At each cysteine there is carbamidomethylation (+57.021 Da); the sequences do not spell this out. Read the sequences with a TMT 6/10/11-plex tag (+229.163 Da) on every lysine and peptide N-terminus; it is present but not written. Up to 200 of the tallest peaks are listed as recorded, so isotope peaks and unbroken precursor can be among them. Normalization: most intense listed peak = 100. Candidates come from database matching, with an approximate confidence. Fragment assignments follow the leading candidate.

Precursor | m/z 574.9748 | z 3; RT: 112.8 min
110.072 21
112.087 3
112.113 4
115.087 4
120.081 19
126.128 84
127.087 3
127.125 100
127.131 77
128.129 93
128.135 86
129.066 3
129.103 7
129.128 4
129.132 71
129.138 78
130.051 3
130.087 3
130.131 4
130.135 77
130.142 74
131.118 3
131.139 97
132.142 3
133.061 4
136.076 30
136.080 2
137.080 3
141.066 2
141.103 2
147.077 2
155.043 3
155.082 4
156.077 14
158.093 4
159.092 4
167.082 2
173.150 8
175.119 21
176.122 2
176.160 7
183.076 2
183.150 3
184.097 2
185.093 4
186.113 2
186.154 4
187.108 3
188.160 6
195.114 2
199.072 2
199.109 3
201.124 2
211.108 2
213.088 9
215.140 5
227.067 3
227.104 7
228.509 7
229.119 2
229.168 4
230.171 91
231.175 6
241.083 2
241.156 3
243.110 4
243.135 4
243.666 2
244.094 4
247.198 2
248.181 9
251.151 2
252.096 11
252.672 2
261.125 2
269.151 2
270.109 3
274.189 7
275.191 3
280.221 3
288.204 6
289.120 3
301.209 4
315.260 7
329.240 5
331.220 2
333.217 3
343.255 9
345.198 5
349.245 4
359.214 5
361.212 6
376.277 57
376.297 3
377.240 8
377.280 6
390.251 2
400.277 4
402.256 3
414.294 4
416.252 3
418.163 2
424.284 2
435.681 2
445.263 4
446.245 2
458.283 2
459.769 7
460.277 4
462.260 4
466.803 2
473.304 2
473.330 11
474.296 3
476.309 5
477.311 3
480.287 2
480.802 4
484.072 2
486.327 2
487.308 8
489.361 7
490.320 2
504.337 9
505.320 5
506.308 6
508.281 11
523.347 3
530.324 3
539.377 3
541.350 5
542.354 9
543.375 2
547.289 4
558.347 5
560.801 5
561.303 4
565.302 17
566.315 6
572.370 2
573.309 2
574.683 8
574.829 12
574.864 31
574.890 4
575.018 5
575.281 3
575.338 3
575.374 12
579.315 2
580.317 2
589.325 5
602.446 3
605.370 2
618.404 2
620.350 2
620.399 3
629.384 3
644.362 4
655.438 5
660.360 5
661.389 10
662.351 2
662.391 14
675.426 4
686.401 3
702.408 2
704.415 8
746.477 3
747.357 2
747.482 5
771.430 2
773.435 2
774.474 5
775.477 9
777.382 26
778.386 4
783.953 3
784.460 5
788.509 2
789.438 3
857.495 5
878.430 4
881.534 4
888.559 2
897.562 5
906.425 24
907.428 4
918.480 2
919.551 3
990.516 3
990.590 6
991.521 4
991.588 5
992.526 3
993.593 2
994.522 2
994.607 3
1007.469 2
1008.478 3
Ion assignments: 376.277 -> y1, 504.337 -> y2, 252.672 -> y2++, 704.415 -> y4, 377.240 -> b1, 508.281 -> b2, 565.302 -> b3, 662.351 -> b4, 777.382 -> b5, 906.425 -> b6, 486.327 -> y2-H2O, 487.308 -> y2-NH3, 558.347 -> y3-NH3, 686.401 -> y4-H2O, 547.289 -> b3-H2O, 349.245 -> a1, 480.287 -> a2, 878.430 -> a6, 270.109 -> int GPD, 120.081 -> F immonium, 230.171 -> intact tag, 126.128 -> tag reporter, 127.125 -> tag reporter, 127.131 -> tag reporter, 128.129 -> tag reporter, 128.135 -> tag reporter, 129.128 -> tag reporter, 129.132 -> tag reporter, 129.138 -> tag reporter, 130.131 -> tag reporter, 130.135 -> tag reporter, 130.142 -> tag reporter, 131.139 -> tag reporter, 132.142 -> tag reporter M+1, 231.175 -> intact tag M+1, 377.280 -> y1 M+1, 778.386 -> b5 M+1, 907.428 -> b6 M+1
Putative peptide: FMGPDEIEAQK
How sure: 99%
Molecular formula: C71[13C]8H125N15[15N]2O23S | Backbone bonds with an ion: 9 of 10 | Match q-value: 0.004 | Protein: Nucleolar protein 4 (NOP4, P37838) | Residues: 516-526 | Observed mass: 1721.903 Da | Order taken from the database: E8-A9

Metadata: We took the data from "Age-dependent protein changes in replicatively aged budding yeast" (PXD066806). Taxon: Saccharomyces cerevisiae. The sample: strain: BY4743 (diploid); material: isolated nuclei. The peptides come from proteins digested with trypsin. MS used: Q Exactive.